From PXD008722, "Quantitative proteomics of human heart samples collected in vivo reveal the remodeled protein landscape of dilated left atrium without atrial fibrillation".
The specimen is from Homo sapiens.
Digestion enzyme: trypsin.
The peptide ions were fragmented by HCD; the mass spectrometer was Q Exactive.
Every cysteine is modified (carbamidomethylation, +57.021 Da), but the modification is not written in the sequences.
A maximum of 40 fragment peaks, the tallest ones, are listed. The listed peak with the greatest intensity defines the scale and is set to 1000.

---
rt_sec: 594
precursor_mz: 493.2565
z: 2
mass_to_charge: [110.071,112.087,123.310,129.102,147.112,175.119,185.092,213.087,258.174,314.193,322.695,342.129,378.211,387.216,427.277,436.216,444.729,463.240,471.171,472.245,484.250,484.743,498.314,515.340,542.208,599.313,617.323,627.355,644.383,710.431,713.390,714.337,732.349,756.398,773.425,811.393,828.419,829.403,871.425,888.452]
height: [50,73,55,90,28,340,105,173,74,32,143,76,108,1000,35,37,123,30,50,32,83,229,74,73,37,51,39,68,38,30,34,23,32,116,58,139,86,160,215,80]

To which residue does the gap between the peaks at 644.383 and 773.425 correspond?
Delta = 129.042; match: glutamate (E) (residue mass 129.043).

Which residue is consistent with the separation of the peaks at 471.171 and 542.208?
For a gap of 71.037, the match is alanine (A), with residue mass 71.037.

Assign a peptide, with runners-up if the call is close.
PDEEALRR
Est. probability: 99%

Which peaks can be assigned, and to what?
R-NH3 immonium (112.09); y1 (175.12); a2 (185.09); b2 (213.09); y4^2 (258.17); y2-NH3 (314.19); y5^2 (322.70); b3 (342.13); y6-H2O^2 (378.21); y6^2 (387.22); y3-NH3 (427.28); y7-NH3^2 (436.22); y7^2 (444.73); b4 (471.17); parent-H2O^2 (484.25); parent-NH3^2 (484.74); y4-NH3 (498.31); y4 (515.34); b5 (542.21); y5-NH3 (627.36); y5 (644.38); y6-NH3 (756.40); y6 (773.43); b7 (811.39); y7-NH3 (871.43); y7 (888.45)

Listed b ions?
b2, b3, b4, b5 and b7.

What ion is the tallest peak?
Ion y6^2 is the peak at m/z 387.216: the last 6 residues (EEALRR), charge 2+.